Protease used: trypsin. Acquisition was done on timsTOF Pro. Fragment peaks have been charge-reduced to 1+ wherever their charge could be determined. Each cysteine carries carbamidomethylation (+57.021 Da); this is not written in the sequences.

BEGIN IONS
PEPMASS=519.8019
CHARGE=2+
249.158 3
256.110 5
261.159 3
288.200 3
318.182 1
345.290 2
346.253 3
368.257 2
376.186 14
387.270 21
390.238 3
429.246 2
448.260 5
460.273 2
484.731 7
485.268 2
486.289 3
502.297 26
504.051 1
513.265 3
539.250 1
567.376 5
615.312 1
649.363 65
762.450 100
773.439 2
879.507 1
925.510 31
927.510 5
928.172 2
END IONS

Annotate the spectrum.
m/z 288.20: y2
m/z 387.27: y3
m/z 502.30: y4
m/z 649.36: y5
m/z 762.45: y6
m/z 925.51: y7
m/z 390.24: b3
m/z 485.27: y4-NH3
m/z 249.16: a2
m/z 261.16: internal-LF
m/z 376.19: internal-LFD
m/z 539.25: internal-YLFD

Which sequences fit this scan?
LYLFDVLR
Estimated probability: 0.99
Lower-ranked matches: none in contention

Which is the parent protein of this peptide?
Asparagine synthetase [glutamine-hydrolyzing] (Asns, Q61024), residues 397 to 404.

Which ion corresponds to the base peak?
The signal at m/z 762.450 is annotated y6: the last 6 residues (LFDVLR), charge 1+.